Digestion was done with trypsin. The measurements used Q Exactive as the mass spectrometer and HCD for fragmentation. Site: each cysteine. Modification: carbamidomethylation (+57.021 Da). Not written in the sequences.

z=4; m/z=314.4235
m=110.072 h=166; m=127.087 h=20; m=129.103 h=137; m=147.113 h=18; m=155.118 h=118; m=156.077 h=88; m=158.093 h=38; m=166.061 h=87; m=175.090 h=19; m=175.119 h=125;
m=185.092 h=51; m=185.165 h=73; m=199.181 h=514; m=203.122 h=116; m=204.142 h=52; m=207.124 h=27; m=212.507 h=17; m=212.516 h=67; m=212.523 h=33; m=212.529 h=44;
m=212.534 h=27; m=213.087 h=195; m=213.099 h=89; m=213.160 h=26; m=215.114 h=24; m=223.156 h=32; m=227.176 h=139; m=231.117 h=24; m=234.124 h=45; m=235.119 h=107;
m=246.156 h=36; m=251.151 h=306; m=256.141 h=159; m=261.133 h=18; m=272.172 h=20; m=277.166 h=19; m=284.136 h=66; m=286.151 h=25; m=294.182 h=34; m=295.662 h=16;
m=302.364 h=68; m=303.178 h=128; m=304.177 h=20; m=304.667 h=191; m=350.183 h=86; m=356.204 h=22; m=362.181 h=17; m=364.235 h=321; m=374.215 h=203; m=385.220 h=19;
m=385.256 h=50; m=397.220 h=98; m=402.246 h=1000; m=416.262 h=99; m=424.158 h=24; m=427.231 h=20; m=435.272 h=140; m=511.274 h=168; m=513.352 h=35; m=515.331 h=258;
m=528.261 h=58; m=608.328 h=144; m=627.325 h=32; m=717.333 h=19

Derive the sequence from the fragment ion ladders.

For precursor m/z 314.4235 and charge 4+: neutral mass 1253.665 Da.

The y ladder begins at 19.018 (water plus a proton) and is read from the C-terminus:
y1 175.119: +156.101 = R
y2 246.156: +71.037 = A
y3 374.215: +128.059 = Q
y4 511.274: +137.059 = H
y5 608.328: +97.054 = P
Last y ion to MH+: 646.34 = a gap of unknown composition

In the b series, reading runs from the N-terminus and begins at a proton (1.007):
b2 251.151: +250.144 = maybe H + L/I; order not shown
b3 364.235: +113.084 = L/I
b4 435.272: +71.037 = A

Joining the ladders at b 435.272 and y 608.328: 212.08 = maybe D + P; order not shown

Sequence with mass gaps: [250.144]LA[212.08]PHQAR. Mass does not tell L from I, so L stands for either.

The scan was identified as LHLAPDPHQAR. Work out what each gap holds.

250.144: LH, 250.143 by calculation
212.08: PD, 212.080 by calculation
Its calculated mass is 1253.663 Da, and the precursor gives 1253.665.

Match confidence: very high, 99%
Labelled peaks: 110.072 -> immonium H | 158.093 -> y(1)-NH3 | 175.119 -> y(1) | 223.156 -> a(2) | 246.156 -> y(2) | 251.151 -> b(2) | 256.141 -> y(4)++ | 286.151 -> y(10)++++ | 304.667 -> y(5)++ | 356.204 -> y(3)-H2O | 362.181 -> y(6)++ | 364.235 -> b(3) | 374.215 -> y(3) | 435.272 -> b(4) | 511.274 -> y(4) | 608.328 -> y(5)